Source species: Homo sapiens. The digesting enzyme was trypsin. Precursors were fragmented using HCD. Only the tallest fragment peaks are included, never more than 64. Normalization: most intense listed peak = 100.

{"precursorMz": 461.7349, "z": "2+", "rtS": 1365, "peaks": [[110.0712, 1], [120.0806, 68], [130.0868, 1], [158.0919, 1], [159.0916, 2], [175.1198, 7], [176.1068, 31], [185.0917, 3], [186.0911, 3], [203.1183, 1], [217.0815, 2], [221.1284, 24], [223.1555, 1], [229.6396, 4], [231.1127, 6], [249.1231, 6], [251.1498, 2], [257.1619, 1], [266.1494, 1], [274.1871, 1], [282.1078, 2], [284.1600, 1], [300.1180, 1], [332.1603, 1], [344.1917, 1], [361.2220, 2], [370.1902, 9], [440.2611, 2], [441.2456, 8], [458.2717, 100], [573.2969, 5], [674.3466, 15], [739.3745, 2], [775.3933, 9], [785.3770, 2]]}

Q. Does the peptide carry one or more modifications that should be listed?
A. Modifications to report: none.

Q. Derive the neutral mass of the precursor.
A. The m/z less the proton mass (1.00728), all multiplied by 2, is 921.455 Da.

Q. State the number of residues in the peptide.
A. The peptide is 8 residues long.

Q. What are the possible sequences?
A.
* FTTDPSVR | 99%

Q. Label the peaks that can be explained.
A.
y1: 175.12
y2: 274.19
y3: 361.22
y4: 458.27
y4²⁺: 229.64
y5: 573.30
y6: 674.35
y7: 775.39
b2: 249.12
y1-NH3: 158.09
y2-NH3: 257.16
y3-NH3: 344.19
y4-H2O: 440.26
y4-NH3: 441.25
b2-H2O: 231.11
b3-H2O: 332.16
a2: 221.13
PS internal: 185.09
TD internal: 217.08
PSV-H2O internal: 266.15
DPS-H2O internal: 282.11
PSV internal: 284.16
DPS internal: 300.12
F immonium: 120.08

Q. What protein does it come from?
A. Plasminogen (PLG, P00747), residues 438 to 445.

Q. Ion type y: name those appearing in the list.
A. y1, y2, y3, y4, y5, y6 and y7.

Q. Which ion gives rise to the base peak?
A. You are looking at y4 at m/z 458.2717, which corresponds to the last 4 residues (PSVR), charge 1+.

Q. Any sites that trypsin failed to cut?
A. Count: 0.